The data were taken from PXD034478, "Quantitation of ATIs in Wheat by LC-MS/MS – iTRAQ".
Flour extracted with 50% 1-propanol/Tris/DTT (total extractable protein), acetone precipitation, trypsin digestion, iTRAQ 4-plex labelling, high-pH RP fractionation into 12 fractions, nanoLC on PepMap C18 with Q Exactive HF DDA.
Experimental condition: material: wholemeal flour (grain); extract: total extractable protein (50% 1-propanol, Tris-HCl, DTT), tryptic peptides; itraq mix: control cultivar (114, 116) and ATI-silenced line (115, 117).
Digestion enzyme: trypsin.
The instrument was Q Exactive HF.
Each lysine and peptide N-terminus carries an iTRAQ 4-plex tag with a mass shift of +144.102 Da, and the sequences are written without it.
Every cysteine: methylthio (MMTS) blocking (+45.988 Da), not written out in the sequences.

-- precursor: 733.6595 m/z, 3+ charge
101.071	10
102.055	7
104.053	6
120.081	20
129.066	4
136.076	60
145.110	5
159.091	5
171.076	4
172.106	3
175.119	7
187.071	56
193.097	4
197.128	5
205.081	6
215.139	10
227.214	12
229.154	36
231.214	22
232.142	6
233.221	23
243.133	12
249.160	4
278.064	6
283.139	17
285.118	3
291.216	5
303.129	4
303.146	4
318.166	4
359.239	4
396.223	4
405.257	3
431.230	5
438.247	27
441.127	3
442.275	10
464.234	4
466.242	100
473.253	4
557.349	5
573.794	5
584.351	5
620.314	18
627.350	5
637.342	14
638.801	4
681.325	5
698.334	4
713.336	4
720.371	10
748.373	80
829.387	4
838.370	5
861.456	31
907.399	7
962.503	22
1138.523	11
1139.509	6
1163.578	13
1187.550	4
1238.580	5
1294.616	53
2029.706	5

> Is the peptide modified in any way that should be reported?
Negative.

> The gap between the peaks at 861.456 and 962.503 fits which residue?
A gap of 101.047 fits threonine (T), residue mass 101.048.

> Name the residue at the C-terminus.
Residue: glycine (G).

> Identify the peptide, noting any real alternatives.
SAYPGQITSNMFCAGYLEG (prob. 99%)

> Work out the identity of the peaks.
205.08 y2
318.17 y3
232.14 b1
466.24 b3
620.31 b5
748.37 b6
861.46 b7
962.50 b8
1163.58 b10
1294.62 b11
187.07 y2-18
438.25 a3
129.07 AG internal
197.13 IT-18 internal
215.14 IT internal
243.13 LE internal
278.06 CAG internal
283.14 PGQ internal
285.12 TSN-18 internal
303.13 TSN internal
396.22 PGQI internal
441.13 CAGY internal
101.07 Imm-Q
102.06 Imm-E
104.05 Imm-M
120.08 Imm-F
136.08 Imm-Y
145.11 tag ion

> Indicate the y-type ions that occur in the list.
y2 and y3.

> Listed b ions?
b1, b3, b5, b6, b7, b8, b10 and b11.

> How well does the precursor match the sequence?
That is an error of -1.7 ppm, since the calculated m/z is 733.6608.

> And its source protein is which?
Serine protease 1 (PRSS1, P00760, Bos taurus), residues 173 to 191.